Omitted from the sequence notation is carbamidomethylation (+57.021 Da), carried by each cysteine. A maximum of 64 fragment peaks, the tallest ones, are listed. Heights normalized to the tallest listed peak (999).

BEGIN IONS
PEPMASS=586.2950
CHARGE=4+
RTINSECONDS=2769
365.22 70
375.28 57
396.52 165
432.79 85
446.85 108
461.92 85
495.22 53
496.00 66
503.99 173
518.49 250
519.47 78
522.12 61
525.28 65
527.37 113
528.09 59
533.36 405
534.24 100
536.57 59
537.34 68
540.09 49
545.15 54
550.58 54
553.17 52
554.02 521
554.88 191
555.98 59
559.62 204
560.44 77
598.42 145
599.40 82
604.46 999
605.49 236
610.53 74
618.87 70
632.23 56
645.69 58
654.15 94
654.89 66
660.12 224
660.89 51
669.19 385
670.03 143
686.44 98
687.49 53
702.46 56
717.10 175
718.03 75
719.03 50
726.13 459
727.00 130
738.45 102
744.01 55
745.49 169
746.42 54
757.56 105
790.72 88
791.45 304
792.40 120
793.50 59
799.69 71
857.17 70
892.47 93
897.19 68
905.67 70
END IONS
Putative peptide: LNHPAPDFNETALMPNGTFKK
Estimated confidence: 99%
Could also be: n/a
Monoisotopic mass: 2341.1525 Da
Matched intensity: 57%
Cleavages seen: 11 of 20
Annotated peaks:
| m/z | ion |
|---|---|
| 365.22 | b3 |
| 396.52 | y7++ |
| 446.85 | b8++ |
| 461.92 | y8++ |
| 503.99 | b9++ |
| 518.49 | y9++ |
| 533.36 | b5 |
| 534.24 | b5 isotope |
| 554.02 | y10++ |
| 604.46 | y11++ |
| 618.87 | b11++ |
| 660.12 | y12-H2O++ or y18+++ |
| 669.19 | y12++ |
| 726.13 | y13++ |
| 745.49 | b7 |
| 746.42 | b7 isotope |
| 791.45 | y7 |
| 792.40 | y7 isotope |
| 799.69 | y14++ |
| 857.17 | y15++ |
| 892.47 | b8 |

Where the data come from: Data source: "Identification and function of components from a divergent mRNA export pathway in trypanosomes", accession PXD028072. The analysed material came from Trypanosoma cruzi Dm28c. Sample conditions: strain: Dm28c; genotype: wild type. The peptides result from digestion with trypsin. MS/MS acquired on LTQ Orbitrap XL ETD. MS2 resolution: low (0.5 m/z tolerance).